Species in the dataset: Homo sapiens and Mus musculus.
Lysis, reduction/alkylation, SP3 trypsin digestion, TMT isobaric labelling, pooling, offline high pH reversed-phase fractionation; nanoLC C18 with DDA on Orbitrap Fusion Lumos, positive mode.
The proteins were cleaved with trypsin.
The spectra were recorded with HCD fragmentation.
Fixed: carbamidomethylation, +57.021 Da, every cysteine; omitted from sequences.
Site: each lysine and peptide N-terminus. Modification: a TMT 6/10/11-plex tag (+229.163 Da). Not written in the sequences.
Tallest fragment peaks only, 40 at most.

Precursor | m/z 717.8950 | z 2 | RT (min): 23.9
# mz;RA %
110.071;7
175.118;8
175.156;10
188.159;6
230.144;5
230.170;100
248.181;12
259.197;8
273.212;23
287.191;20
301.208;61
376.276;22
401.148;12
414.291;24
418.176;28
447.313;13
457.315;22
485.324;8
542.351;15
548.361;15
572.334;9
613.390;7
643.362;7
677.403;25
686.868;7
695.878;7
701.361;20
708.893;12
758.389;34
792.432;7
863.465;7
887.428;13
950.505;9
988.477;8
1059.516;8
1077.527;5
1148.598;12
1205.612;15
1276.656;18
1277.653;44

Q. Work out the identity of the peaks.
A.
230.170 → cleaved tag
259.197 → a1
287.191 → b1
376.276 → y1
447.313 → y2
548.361 → y3
643.362 → b5
677.403 → y4
708.893 → parent-18^2+
758.389 → b6
792.432 → y5
863.465 → y6
887.428 → b7
950.505 → y7
988.477 → b8
1059.516 → b9
1148.598 → y9

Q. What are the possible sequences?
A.
1. GPTSADETAK - 0.99

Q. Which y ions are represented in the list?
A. y1, y2, y3, y4, y5, y6, y7 and y9.

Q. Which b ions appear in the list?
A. b1, b5, b6, b7, b8 and b9.

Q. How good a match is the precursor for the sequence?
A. Using the theoretical m/z of 717.8957, one obtains an error of -0.9 ppm.